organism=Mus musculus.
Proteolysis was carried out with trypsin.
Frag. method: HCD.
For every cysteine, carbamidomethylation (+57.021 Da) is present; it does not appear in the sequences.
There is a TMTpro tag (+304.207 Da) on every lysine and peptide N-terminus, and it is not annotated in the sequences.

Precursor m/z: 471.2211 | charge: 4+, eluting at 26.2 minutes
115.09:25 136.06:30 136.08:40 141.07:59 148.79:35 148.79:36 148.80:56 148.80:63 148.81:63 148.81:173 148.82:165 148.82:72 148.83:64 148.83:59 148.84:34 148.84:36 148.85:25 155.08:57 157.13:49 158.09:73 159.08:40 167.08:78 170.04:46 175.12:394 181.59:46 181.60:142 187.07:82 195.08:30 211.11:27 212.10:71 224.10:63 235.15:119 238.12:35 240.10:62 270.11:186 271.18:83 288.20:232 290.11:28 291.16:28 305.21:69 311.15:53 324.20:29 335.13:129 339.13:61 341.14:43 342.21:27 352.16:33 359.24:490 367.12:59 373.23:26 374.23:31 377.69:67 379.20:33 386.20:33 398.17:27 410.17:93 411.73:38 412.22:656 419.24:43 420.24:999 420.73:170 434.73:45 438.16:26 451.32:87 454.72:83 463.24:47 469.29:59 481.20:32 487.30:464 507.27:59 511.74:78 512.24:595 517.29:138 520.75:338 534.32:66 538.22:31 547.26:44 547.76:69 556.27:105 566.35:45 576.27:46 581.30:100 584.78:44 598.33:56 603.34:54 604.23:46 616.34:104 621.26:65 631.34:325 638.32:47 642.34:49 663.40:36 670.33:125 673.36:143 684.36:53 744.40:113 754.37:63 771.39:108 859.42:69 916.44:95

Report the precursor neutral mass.
First m/z − 1.00728, then × 4: 1880.855 Da.

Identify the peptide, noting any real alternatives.
* DPNAS(+79.97)PGDAGEQAIR [secure]

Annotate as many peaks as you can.
175.12 = y1+; 288.20 = y2+; 359.24 = y3+; 487.30 = y4+; 616.34 = y5+; 673.36 = y6+; 744.40 = y7+; 859.42 = y8+; 916.44 = y9+; 420.24 = b1+; 517.29 = b2+; 631.34 = b3+; 158.09 = y1-NH3+; 271.18 = y2-NH3+; 342.21 = y3-NH3+; 469.29 = y4-H2O+; 598.33 = y5-H2O+; 684.36 = b4-H2O+; 771.39 = b5-H3PO4+; 603.34 = a3+; 270.11 = internal PGD; 341.14 = internal PGDA; 398.17 = internal PGDAG; 305.21 = whole tag

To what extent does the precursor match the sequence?
Error in ppm: -2.0 (calculated m/z 471.2220).

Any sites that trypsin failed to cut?
It has none.